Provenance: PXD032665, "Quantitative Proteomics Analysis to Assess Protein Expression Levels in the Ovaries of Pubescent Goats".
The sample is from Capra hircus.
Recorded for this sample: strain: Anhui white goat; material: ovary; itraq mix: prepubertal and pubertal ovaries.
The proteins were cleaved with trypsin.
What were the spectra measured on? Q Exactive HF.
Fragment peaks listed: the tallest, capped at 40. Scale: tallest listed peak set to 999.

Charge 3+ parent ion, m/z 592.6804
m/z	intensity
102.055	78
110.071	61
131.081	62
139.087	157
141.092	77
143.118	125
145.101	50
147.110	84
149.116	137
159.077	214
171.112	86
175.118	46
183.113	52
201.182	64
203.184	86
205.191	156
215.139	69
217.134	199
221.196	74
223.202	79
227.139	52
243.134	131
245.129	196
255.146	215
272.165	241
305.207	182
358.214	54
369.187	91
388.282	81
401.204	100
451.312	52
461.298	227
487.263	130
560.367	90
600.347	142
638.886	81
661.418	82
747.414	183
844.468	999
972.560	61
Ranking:
1. TGLEVK(+304.21)PFITNPR: 0.99
Modifications: an iTRAQ 8-plex tag on K6; Formula: C74[13C]7H134N21[15N]O22; Calculated mass: 1775.0248 Da; Precursor mass error: -3.1 ppm; Cleavages seen: 8 of 12; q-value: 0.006; Precursor neutral mass: 1775.019 Da
What each peak is: {"175.12": "y1", "487.26": "y4", "600.35": "y5", "747.41": "y6", "844.47": "y7", "638.89": "y8 2+", "159.08": "b2", "401.20": "b4", "255.15": "y2-NH3", "369.19": "y3-NH3", "131.08": "a2", "143.12": "internal-GL-CO", "171.11": "internal-GL", "215.14": "internal-IT", "217.13": "internal-PF-CO", "243.13": "internal-LE", "245.13": "internal-PF", "358.21": "internal-PFI", "661.42": "internal-EVK(+304.21)", "102.06": "immonium E"}